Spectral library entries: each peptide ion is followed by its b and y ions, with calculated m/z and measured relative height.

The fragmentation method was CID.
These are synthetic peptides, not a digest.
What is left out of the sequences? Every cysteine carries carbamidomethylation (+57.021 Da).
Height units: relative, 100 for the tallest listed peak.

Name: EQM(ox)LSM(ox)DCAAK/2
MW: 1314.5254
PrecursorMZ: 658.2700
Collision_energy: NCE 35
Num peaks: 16
218.15 8 y2
258.11 3 b2
289.19 5 y3
449.22 10 y4
456.20 3 y8++
518.23 3 b4
529.72 21 y9++
564.24 23 y5
593.75 15 y10++
605.26 18 b5
711.28 21 y6
798.31 100 y7
867.32 5 b7
911.40 26 y8
1058.43 10 y9
1169.43 10 b10

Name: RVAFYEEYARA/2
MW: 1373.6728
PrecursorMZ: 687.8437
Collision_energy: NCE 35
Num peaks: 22
246.16 1 y2
256.18 2 b2
317.19 2 y3
327.21 2 b3
448.22 2 b7++
474.28 6 b4
480.26 38 y4
529.75 4 b8++
560.26 2 y9++
565.27 5 b9++
609.30 34 y5
637.35 12 b5
643.32 100 b10++
738.34 7 y6
766.39 32 b6
895.43 51 b7
901.41 6 y7
1048.47 7 y8
1058.49 14 b8
1119.51 12 y9
1129.53 15 b9
1218.58 13 y10

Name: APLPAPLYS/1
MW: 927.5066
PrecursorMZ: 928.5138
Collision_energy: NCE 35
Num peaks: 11
269.11 2 y2
379.23 13 b4
450.27 19 b5
479.25 52 y4
547.32 1 b6
550.29 2 y5
647.34 100 y6
660.41 11 b7
760.42 16 y7
823.47 45 b8
857.48 3 y8

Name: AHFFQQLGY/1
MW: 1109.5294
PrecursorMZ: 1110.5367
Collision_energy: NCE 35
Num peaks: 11
356.17 6 b3
480.25 1 y4
503.24 4 b4
608.30 2 y5
631.30 15 b5
755.37 3 y6
759.36 37 b6
872.44 100 b7
902.44 6 y7
929.46 46 b8
1039.50 2 y8

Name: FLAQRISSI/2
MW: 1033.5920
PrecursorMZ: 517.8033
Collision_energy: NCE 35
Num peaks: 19
219.13 15 y2
261.16 32 b2
288.18 4 y5++
306.17 6 y3
332.20 7 b3
387.73 9 y7++
408.74 4 b7++
419.25 3 y4
444.27 4 y8++
452.26 13 b8++
460.26 4 b4
575.35 12 y5
616.36 7 b5
703.41 18 y6
729.44 21 b6
774.45 100 y7
816.47 30 b7
887.53 3 y8
903.50 6 b8

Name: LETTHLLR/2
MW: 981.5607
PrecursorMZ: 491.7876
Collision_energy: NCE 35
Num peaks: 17
175.12 12 y1
243.13 27 b2
269.68 10 y4++
288.20 13 y2
320.20 6 y5++
344.18 8 b3
370.72 71 y6++
401.29 19 y3
435.25 23 y7++
445.23 2 b4
538.35 33 y4
582.29 8 b5
639.39 27 y5
695.37 10 b6
740.44 100 y6
808.46 15 b7
869.48 15 y7

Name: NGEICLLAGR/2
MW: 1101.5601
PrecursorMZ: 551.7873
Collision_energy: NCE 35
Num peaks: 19
172.07 12 b2
175.12 3 y1
232.14 35 y2
301.11 53 b3
303.18 55 y3
401.73 5 y7++
414.20 33 b4
416.26 37 y4
466.26 5 y8++
494.77 8 y9++
529.35 26 y5
574.23 5 b5
687.31 11 b6
689.38 100 y6
800.40 19 b7
802.46 81 y7
871.43 18 b8
928.46 3 b9
931.50 9 y8

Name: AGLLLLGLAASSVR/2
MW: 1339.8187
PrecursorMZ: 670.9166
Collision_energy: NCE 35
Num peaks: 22
242.15 2 b3
274.19 6 y2
355.23 7 b4
361.22 37 y3
448.25 56 y4
468.32 23 b5
519.29 59 y5
550.35 3 y11++
581.40 54 b6
590.33 47 y6
606.89 2 y12++
638.42 16 b7
703.41 21 y7
751.51 32 b8
760.43 100 y8
822.54 48 b9
873.52 40 y9
893.58 55 b10
980.61 33 b11
986.60 15 y10
1067.65 3 b12
1099.68 2 y11

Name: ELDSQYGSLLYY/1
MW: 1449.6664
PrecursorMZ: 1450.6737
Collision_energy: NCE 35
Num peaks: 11
573.25 1 b5
715.37 3 y6
736.31 5 b6
793.34 3 b7
878.43 11 y7
880.37 6 b8
993.45 31 b9
1006.49 2 y8
1093.52 3 y9
1106.54 63 b10
1269.60 100 b11